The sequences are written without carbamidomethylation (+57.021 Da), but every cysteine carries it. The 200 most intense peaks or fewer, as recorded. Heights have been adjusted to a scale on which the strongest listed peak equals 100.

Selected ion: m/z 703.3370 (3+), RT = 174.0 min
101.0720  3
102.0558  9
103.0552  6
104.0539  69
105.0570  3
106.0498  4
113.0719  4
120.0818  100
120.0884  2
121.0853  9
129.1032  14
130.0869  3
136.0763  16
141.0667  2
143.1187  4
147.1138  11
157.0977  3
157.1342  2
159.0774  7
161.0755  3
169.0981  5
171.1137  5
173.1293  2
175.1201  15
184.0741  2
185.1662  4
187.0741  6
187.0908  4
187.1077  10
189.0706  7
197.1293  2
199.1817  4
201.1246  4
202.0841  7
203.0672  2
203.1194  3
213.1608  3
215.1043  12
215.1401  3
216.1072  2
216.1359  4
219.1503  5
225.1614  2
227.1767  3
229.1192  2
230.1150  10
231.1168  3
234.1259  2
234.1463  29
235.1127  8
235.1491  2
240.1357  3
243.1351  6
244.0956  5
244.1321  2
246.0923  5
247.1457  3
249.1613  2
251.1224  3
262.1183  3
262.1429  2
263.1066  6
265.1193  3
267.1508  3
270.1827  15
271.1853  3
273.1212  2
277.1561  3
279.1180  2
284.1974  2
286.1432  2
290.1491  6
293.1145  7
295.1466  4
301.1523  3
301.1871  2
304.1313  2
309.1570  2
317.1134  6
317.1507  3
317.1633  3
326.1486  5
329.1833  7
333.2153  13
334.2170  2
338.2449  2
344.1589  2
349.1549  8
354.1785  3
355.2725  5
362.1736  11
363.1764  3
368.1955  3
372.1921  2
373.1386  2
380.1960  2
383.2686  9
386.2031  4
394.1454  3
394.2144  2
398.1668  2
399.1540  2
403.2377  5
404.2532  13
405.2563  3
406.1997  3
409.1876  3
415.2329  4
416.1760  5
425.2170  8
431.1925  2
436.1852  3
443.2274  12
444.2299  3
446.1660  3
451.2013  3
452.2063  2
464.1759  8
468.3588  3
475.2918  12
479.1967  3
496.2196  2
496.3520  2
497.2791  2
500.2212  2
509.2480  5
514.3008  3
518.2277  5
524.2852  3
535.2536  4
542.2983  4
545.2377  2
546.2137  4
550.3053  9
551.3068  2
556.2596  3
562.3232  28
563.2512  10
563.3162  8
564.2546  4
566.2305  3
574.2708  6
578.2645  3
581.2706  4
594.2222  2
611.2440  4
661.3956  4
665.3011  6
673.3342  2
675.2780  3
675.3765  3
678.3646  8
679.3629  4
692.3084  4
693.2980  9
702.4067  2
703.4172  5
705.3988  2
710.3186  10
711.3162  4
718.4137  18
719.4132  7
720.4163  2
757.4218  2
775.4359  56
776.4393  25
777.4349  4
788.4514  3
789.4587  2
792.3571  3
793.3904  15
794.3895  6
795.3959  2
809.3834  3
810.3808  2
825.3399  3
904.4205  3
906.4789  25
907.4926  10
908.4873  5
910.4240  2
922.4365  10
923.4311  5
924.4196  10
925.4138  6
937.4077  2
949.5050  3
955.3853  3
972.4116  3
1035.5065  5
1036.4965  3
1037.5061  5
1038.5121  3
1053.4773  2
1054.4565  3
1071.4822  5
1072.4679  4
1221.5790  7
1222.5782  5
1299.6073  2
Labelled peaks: 147.1138 -> y1 +K; 234.1463 -> y2 +S; 333.2153 -> y3 +V; 404.2532 -> y4 +A; 475.2918 -> y5 +A; 562.3232 -> y6 +S; 661.3956 -> y7 +V; 718.4137 -> y8 +G; 775.4359 -> y9 +G; 906.4789 -> y10 +M; 1299.6073 -> y13 +DFM; 215.1043 -> b2 +VD; 416.1760 -> b4 +SN; 563.2512 -> b5 +F; 710.3186 -> b6 +F; 809.3834 -> b7 +V; 924.4196 -> b8 +D; 1071.4822 -> b9 +F; 129.1032 -> y1-H2O; 130.0869 -> y1-NH3; 216.1359 -> y2-H2O; 757.4218 -> y9-H2O; 398.1668 -> b4-H2O; 399.1540 -> b4-NH3; 545.2377 -> b5-H2O; 692.3084 -> b6-H2O; 693.2980 -> b6-NH3; 792.3571 -> b7-NH3; 1053.4773 -> b9-H2O; 1054.4565 -> b9-NH3; 187.1077 -> a2; 535.2536 -> a5; 141.0667 -> int(SA-H2O); 143.1187 -> int(AV-CO); 157.0977 -> int(GV); 159.0774 -> int(SA); 161.0755 -> int(MG-CO); 171.1137 -> int(AV); 184.0741 -> int(SN-H2O); 189.0706 -> int(MG); 202.0841 -> int(SN); 203.0672 -> int(DS); 219.1503 -> int(FV-CO); 230.1150 -> int(SAA); 234.1259 -> int(NF-CO); 244.1321 -> int(GVS); 246.0923 -> int(MGG); 247.1457 -> int(FV); 251.1224 -> int(FM-CO); 262.1183 -> int(NF); 263.1066 -> int(DF); 267.1508 -> int(FF-CO); 279.1180 -> int(FM); 295.1466 -> int(FF); 301.1523 -> int(GGVS); 317.1134 -> int(DSN); 329.1833 -> int(VSAA); 349.1549 -> int(SNF); 362.1736 -> int(FVD); 394.1454 -> int(DFM); 394.2144 -> int(FFV); 409.1876 -> int(NFF); 496.2196 -> int(SNFF); 104.0539 -> immonium M; 120.0818 -> immonium F; 105.0570 -> immonium M M+1; 121.0853 -> immonium F M+1; 216.1072 -> b2 M+1; 231.1168 -> int(SAA) M+1; 235.1491 -> y2 M+1; 334.2170 -> y3 M+1; 363.1764 -> int(FVD) M+1; 405.2563 -> y4 M+1; 564.2546 -> b5 M+1; 711.3162 -> b6 M+1; 719.4132 -> y8 M+1; 720.4163 -> y8 M+2; 776.4393 -> y9 M+1; 810.3808 -> b7 M+1
Peptide call: VDSNFFVDFMMGGVSAAVSK [99%]
Modifications: none; Elemental formula: C94H142N22O29S2; Bonds covered: 17 of 19; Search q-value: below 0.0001; Source protein: ADP/ATP translocase (PET9, Q5A516); Protein positions: 2-21; Order not fixed by the main ion series: V1-D2, S3-N4

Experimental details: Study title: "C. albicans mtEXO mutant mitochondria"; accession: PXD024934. The sample comes from Candida albicans. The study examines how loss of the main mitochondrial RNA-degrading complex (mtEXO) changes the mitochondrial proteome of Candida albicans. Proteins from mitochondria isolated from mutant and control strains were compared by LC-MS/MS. Sample details: material: isolated mitochondria; extract: FASP trypsin digest. Protease: trypsin. How were the spectra acquired? On LTQ Orbitrap Elite, using HCD.